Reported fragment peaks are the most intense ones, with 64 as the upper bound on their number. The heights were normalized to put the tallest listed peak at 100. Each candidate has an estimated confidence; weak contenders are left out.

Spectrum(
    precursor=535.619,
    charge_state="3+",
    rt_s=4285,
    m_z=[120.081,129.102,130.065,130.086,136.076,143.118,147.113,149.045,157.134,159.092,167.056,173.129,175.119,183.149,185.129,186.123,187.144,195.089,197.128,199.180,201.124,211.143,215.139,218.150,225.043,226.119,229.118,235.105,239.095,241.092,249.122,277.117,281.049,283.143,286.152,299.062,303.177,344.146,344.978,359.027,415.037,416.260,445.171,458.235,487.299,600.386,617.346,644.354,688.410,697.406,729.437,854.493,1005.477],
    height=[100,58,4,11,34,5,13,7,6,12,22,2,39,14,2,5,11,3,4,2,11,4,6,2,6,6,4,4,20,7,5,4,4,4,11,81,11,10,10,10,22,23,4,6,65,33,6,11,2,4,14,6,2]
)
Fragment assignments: y1 +R = 175.119; y2 +Q = 303.177; y3 +L = 416.260; y4 +A = 487.299; y5 +I = 600.386; y6 +E = 729.437; b8 = 1005.477; y2-NH3 = 286.152; a2 = 129.102; internal-IA-CO = 157.134; internal-IA = 185.129; internal-GK = 186.123; internal-EF-CO = 249.122; internal-EF = 277.117; internal-WEE = 445.171; immonium F = 120.081; immonium W = 159.092
Assignment: VGKWEEFEIALQR, probability 99%
Modified residues: none; Formula: C74H113N19O21; Bonds covered: 6 of 12; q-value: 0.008; Measured neutral mass: 1603.835 Da

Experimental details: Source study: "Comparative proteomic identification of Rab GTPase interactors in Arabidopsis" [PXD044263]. The origin of the sample is Arabidopsis thaliana. The study sought candidate interactors of post-Golgi Rab GTPases in Arabidopsis roots. GFP-tagged RAB-A5c, RAB-A2a and RAB-G3f were pulled down with anti-GFP beads from crosslinked microsomes, with untagged wild-type Col-0 plants as control, about three replicates per line. Interactor lists were ranked by comparing the proteomes. Sample conditions: strain: Col-0; material: roots; treatment: naphthyl acetic acid; dose: 5 µM; time: 3 days after treatment (17 days growth); medium: 0.3x Murashige and Skoog, 1% sucrose, liquid; extract: anti-GFP co-immunoprecipitation of crosslinked microsomes. The proteins underwent trypsin digestion. Acquired on Q Exactive.